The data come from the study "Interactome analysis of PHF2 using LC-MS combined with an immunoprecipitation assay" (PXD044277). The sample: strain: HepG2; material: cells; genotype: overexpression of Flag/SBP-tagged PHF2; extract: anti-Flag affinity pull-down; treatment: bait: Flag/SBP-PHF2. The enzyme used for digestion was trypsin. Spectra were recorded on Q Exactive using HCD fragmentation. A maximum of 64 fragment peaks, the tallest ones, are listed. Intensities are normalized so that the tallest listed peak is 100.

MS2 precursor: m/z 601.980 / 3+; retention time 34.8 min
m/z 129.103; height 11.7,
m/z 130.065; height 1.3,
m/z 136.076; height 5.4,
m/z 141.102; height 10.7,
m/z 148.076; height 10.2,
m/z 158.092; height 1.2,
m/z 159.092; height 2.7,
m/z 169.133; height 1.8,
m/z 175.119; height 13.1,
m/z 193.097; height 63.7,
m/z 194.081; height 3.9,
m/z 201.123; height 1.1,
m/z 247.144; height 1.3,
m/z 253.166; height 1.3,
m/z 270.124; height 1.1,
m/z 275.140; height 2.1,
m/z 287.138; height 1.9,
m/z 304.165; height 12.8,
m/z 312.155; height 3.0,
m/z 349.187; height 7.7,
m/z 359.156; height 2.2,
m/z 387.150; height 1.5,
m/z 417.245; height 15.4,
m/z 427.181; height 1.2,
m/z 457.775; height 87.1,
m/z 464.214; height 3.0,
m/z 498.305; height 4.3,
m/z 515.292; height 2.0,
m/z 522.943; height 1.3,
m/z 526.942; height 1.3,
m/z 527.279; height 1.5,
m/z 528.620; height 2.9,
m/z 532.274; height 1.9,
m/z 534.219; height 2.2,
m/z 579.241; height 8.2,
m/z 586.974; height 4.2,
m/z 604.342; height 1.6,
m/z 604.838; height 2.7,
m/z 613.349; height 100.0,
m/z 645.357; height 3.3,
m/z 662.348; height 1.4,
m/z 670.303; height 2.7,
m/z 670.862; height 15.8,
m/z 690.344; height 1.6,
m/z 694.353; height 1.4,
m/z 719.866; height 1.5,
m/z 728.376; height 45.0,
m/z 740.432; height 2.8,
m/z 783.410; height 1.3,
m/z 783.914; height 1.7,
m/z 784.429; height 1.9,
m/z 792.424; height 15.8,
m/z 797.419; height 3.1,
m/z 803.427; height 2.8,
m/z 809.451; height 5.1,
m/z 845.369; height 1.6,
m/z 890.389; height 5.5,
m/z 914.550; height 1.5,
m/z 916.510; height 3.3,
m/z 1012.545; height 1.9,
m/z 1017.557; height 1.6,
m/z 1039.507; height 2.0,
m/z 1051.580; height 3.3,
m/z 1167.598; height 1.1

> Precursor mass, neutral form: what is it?
In daltons, 1802.918, from (m/z − 1.00728) × 3.

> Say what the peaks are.
175.119  y1
304.165  y2
417.245  y3
532.274  y4
645.357  y5
914.550  y7
457.775  y7^2+
515.292  y8^2+
613.349  y10^2+
670.862  y11^2+
728.376  y12^2+
792.424  y13^2+
528.620  y13^3+
349.187  b2
464.214  b3
579.241  b4
890.389  b7
694.353  b11^2+
158.092  y1-NH3
287.138  y2-NH3
784.429  y6-NH3
1012.545  y8-NH3
604.342  y10-H2O^2+
604.838  y10-NH3^2+
662.348  y11-NH3^2+
719.866  y12-NH3^2+
783.914  y13-NH3^2+
193.097  a1
312.155  int DPV
359.156  int KDD
427.181  int DDPV
498.305  int DLRL
136.076  imm. Y

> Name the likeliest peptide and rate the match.
[Carbamidomethyl]-YKDDPVDLRLDIER (probable, 85%)